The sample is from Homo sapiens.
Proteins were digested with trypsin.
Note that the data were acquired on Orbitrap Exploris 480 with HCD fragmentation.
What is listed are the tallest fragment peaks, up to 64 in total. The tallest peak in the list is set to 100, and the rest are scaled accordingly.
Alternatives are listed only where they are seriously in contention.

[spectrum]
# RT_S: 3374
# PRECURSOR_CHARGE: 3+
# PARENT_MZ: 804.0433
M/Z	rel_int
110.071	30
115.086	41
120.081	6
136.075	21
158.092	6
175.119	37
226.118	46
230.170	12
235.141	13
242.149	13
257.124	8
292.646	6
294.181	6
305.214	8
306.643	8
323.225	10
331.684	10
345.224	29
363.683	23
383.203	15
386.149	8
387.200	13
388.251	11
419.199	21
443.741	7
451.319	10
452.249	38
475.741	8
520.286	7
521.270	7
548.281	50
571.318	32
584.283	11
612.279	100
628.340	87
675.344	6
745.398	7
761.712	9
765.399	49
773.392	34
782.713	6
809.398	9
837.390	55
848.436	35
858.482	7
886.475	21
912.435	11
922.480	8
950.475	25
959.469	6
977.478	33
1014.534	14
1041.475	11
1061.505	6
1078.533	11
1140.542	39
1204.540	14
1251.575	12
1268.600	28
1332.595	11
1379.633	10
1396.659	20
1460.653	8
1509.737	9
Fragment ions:
- y1 +R, 175.119
- y3 +GL, 345.224
- y5 +PE, 571.318
- y6 +G, 628.340
- y7 +H, 765.399
- y7^2, 383.203
- y8 +M(+15.99), 912.435
- y9 +E, 1041.475
- y10 +Y, 1204.540
- y11 +Q, 1332.595
- y12 +Q, 1460.653
- b1 +(+304.21)-M(+15.99), 452.249
- b2 +C(+57.02), 612.279
- b4 +PQ, 837.390
- b5 +L, 950.475
- b6 +Q, 1078.533
- y1-NH3, 158.092
- y8-CH4SO, 848.436
- y9-CH4SO, 977.478
- y10-CH4SO, 1140.542
- y11-CH4SO, 1268.600
- y12-CH4SO, 1396.659
- y13-CH4SO, 1509.737
- b2-CH4SO, 548.281
- b4-CH4SO, 773.392
- b5-CH4SO, 886.475
- b6-CH4SO, 1014.534
- b6-NH3, 1061.505
- a2, 584.283
- a4, 809.398
- a5, 922.480
- precursor-CH4SO^3, 782.713
- int. PQ, 226.118
- int. QL, 242.149
- int. QQ, 257.124
- int. C(+57.02)PQ, 386.149
- imm H, 110.071
- imm Y, 136.075
- cleaved tag, 305.214
Candidate peptides:
1. (+304.21)-M(+15.99)C(+57.02)PQLQQYEM(+15.99)HGPEGLR (99%)
Chemical formula: C95[13C]7H161N27[15N]2O32S3; Monoisotopic mass: 2409.1200 Da; Precursor mass error: -5.0 ppm; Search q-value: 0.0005; Source protein: Alpha-2-macroglobulin (A2M, P01023); Location: 688-704; Measured neutral mass: 2409.108 Da